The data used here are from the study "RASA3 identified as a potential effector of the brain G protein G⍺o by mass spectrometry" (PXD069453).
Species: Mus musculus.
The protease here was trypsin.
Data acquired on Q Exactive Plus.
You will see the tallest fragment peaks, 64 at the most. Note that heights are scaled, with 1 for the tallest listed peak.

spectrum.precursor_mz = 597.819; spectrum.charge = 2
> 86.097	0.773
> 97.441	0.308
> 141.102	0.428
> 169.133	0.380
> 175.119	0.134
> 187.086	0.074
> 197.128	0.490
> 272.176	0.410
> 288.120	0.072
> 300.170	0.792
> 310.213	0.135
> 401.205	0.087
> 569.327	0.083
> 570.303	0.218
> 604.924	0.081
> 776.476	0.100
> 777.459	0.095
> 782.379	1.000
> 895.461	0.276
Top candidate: IWIPDTFFR
Confidence: 0.85
Other possibilities: LWIPDTFFR (0.10)
PTMs: none | Elemental formula: C60H83N13O13 | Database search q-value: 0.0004 | Precursor neutral mass: 1193.623 Da | Residues whose order the peaks leave open: I1-W2, P4-D5, T6-F8
Peak assignments under the best match: 86.097 imm(L/I) | 175.119 y1 | 272.176 a2 | 300.170 b2 | 570.303 y4 | 782.379 y6 | 895.461 y7